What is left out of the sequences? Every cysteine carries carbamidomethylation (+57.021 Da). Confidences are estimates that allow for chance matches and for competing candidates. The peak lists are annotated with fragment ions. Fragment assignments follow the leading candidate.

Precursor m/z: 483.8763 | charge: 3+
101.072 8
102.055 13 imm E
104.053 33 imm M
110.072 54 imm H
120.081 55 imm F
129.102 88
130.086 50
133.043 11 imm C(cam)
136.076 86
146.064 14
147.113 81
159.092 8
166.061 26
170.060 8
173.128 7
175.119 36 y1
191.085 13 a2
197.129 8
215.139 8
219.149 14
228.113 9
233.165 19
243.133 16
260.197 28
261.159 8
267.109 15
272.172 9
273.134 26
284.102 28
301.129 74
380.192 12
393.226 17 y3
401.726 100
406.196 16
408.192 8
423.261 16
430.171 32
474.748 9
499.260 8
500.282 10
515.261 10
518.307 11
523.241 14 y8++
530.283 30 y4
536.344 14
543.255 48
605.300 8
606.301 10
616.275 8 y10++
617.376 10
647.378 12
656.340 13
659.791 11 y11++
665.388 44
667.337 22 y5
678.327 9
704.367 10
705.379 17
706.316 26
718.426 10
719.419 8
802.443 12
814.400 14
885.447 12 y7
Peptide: MSGECAFHHAFR
ID confidence: very high, 99%
Also possible: none close
Monoisotopic mass: 1448.6078 Da
Matched intensity: 23%
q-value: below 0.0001
Observed mass: 1448.607 Da
Residues whose order the peaks leave open: G3-E4, A6-F7, A10-F11

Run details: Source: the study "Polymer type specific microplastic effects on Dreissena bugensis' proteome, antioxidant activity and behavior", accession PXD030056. Sample from Dreissena rostriformis bugensis. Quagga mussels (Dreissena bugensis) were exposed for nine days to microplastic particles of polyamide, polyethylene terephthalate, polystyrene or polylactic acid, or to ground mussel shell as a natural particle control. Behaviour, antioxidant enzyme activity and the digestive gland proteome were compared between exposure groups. Experimental condition: material: digestive gland. Protease: trypsin. MS instrument: Q Exactive HF-X.